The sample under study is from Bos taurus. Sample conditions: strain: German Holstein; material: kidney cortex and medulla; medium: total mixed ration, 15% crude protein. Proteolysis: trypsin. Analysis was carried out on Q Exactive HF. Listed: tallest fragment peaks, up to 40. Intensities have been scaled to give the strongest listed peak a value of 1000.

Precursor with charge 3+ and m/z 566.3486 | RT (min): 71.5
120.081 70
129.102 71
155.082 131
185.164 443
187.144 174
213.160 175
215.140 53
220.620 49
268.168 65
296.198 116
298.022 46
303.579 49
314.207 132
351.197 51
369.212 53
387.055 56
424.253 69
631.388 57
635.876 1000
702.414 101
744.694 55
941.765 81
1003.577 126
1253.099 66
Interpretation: LVTLPGITSLAKSLGAR
Posterior probability: 0.90
Elemental formula: C76H137N21O22 | Error: -0.4 ppm | Cleavages seen: 5 of 16 | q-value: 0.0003 | Taxon: Bos taurus | Precursor neutral mass: 1696.024 Da
Peak annotations: PG internal (155.08), a2 (185.16), TL-CO internal (187.14), b2 (213.16), TL internal (215.14), b3-H2O (296.20), b3 (314.21), TLPG internal (369.21), y6 (631.39), y13^2+ (635.88), y10 (1003.58)